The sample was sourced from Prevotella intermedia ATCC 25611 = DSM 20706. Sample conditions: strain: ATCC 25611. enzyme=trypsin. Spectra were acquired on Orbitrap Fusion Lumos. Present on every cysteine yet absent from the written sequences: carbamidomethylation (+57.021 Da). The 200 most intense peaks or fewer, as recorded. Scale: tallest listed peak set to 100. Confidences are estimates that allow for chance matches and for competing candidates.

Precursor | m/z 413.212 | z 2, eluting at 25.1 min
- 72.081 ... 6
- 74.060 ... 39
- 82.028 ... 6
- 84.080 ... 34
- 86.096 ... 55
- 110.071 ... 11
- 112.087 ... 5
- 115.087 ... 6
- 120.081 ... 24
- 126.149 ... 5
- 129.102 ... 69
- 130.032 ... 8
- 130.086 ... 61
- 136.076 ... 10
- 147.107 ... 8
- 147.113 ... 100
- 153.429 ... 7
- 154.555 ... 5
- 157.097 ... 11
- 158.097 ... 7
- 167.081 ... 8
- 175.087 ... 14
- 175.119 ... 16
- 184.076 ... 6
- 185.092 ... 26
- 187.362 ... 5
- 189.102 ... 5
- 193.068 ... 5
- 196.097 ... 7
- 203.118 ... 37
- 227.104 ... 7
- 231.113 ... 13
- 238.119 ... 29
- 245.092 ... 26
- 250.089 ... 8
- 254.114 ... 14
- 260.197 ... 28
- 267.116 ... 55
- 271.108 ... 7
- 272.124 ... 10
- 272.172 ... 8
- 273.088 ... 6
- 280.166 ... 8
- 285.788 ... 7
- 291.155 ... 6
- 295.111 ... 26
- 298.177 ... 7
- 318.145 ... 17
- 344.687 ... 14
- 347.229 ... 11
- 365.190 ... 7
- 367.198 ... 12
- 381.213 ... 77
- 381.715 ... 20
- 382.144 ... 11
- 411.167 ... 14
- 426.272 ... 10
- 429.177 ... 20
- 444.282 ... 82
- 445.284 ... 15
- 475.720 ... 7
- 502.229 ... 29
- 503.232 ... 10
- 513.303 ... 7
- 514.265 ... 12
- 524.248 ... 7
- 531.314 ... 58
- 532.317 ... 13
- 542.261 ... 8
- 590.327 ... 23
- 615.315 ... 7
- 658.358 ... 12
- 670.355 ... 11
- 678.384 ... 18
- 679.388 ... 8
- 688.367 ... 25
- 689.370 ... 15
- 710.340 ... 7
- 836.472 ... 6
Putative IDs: {"M(ox)FSPSIK": 0.99}
Formula: C37H60N8O11S; Order not shown by the fragments: none
Fragment ions: Imm-K-NH3 (84.080), Imm-L/I (86.096), Imm-F (120.081), y(1)-H2O (129.102), y(1)-NH3 (130.086), y(1) (147.113), b(2)-CH4SO (231.113), internal-SPS-H2O (254.114), y(2) (260.197), a(2) (267.116), internal-SPS (272.124), internal-PSI-H2O (280.166), b(2) (295.111), internal-PSI (298.177), b(3)-CH4SO (318.145), y(3) (347.229), prec-CH4SO++ (381.213), prec-CH4SO++ isotope (381.715), b(3) (382.144), y(4)-H2O (426.272), y(4) (444.282), y(4) isotope (445.284), b(5)-CH4SO (502.229), b(5)-CH4SO isotope (503.232), y(5)-H2O (513.303), y(5) (531.314), y(5) isotope (532.317), b(6)-CH4SO (615.315), y(6) (678.384), y(6) isotope (679.388)